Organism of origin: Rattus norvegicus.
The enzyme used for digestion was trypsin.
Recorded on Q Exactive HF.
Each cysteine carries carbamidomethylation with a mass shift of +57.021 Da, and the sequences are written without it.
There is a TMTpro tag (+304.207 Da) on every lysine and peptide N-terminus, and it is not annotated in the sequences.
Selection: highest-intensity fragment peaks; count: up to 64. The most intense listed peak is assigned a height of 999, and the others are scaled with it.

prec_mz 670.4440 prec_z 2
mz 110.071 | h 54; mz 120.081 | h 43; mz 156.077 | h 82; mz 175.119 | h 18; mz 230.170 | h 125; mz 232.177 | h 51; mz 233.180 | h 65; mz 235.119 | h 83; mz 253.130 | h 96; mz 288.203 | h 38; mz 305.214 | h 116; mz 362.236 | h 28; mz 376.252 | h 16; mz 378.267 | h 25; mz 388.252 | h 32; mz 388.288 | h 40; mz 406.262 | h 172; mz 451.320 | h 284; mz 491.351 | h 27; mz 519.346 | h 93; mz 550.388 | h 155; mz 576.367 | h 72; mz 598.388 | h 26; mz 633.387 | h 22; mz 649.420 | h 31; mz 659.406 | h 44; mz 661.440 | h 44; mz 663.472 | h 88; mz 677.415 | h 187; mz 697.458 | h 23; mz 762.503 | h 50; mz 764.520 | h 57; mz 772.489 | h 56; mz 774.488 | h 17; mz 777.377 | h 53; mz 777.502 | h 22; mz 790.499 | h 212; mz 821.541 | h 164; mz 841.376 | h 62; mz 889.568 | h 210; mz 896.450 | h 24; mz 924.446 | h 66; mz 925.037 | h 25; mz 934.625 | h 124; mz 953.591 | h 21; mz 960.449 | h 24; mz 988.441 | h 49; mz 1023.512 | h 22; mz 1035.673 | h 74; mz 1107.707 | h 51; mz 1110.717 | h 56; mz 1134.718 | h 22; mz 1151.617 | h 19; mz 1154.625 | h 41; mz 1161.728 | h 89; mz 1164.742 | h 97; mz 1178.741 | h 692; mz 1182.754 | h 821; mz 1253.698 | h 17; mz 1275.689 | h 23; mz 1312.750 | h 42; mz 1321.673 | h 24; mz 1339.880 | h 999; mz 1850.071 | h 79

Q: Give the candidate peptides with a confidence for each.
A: {"TLGTIVK": 0.99}

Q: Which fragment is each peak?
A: 305.214 tag ion, 378.267 a1, 406.262 b1, 451.320 y1, 491.351 a2, 519.346 b2, 550.388 y2, 576.367 b3, 649.420 a4, 659.406 b4-H2O, 661.440 parent-H2O 2+, 663.472 y3, 677.415 b4, 762.503 a5, 764.520 y4, 772.489 b5-H2O, 790.499 b5, 821.541 y5, 889.568 b6, 934.625 y6, 1339.880 parent

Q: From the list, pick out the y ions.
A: y1, y2, y3, y4, y5 and y6.

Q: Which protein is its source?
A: Complement factor H (Cfh, Q91YB6), residues 58 to 64; number of other genes with the same peptide: 1.